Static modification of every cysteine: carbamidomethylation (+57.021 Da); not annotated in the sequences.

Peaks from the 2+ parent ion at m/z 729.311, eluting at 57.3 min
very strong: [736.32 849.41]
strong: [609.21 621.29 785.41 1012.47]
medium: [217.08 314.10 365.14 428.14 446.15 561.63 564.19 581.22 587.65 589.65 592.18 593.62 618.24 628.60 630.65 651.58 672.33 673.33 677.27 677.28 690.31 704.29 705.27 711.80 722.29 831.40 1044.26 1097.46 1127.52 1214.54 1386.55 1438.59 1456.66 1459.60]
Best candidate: DESNYLDDALM[Oxidation]R
Confidence: probable
Other candidates: n/a
Formula: C59H92N16O25S; Matched intensity: 68%; Bond coverage: 4 of 11; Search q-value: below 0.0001; Source protein: Annexin A4 (ANXA4, P13214); Position in protein: 161-172; Protein's organism: Bos taurus; Precursor neutral mass: 1456.607 Da
Labelled peaks: 217.08 [a2], 314.10 [b3-H2O], 365.14 [internal-SNY], 428.14 [b4-H2O], 446.15 [b4], 581.22 [a5], 592.18 [b5-NH3], 609.21 [b5], 621.29 [y5], 672.33 [y6-CH4SO], 704.29 [b6-H2O], 705.27 [b6-NH3], 722.29 [b6], 736.32 [y6], 785.41 [y7-CH4SO], 831.40 [y7-H2O], 849.41 [y7], 1012.47 [y8]

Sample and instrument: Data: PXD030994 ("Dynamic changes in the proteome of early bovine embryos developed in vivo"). Organism of origin: Bos taurus. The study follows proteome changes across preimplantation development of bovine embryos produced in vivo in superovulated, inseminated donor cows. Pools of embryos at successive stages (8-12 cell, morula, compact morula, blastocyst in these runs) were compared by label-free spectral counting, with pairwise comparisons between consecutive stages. Recorded for this sample: strain: Holstein (donor dams); material: pooled embryos; setting: developed in vivo; time: 8-12 cell stage. The proteins were cleaved with trypsin. Instrument of acquisition: timsTOF Pro.